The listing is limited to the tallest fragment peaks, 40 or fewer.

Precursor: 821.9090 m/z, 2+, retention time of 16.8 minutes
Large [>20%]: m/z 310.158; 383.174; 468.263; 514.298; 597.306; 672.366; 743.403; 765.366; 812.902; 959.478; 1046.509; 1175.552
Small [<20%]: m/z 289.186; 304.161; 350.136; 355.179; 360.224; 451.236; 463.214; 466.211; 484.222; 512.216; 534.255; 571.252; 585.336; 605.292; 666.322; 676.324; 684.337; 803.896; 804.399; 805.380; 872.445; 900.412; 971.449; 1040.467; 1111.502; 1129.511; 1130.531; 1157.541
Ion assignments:
- 1175.55: y11
- 1046.51: y10
- 514.30: y4
- 597.31: b3
- 468.26: b2
- 765.37: y12++
- 743.40: y7
- 959.48: y9
- 812.90: p-H2O++
- 672.37: y6
- 585.34: y5
- 872.45: y8
- 1157.54: y11-H2O
- 684.34: b4
- 484.22: int(K[+226.0776]E)
- 971.45: b7
- 1129.51: b9
- 1111.50: b9-H2O
- 900.41: b6
- 666.32: b4-H2O
- 451.24: b2-NH3
- 466.21: int(K[+226.0776]E-H2O)
- 304.16: y2
- 1040.47: b8-H2O
- 571.25: int(K[+226.0776]ES)
Possible identities:
* IK[+226.0776]ESSEASAPLER: 0.90
Mods: biotinylation on K2 | Elemental formula: C69H115N19O25S | Precursor mass error: +0.1 ppm | Share of listed intensity explained: 71% | Neutral mass: 1641.803 Da | Termini: one end was not made by the enzyme

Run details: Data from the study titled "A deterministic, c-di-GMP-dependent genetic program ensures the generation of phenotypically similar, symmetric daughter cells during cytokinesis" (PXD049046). The specimen is from Myxococcus xanthus. Experimental condition: material: cells; treatment: biotin 100 µM and cephalexin 35 µg/ml; time: 4 h; medium: 1% CTT liquid medium; extract: streptavidin enrichment of biotinylated proteins, on-bead tryptic digest. Enzyme: trypsin. Acquisition: HCD on Orbitrap Exploris 480.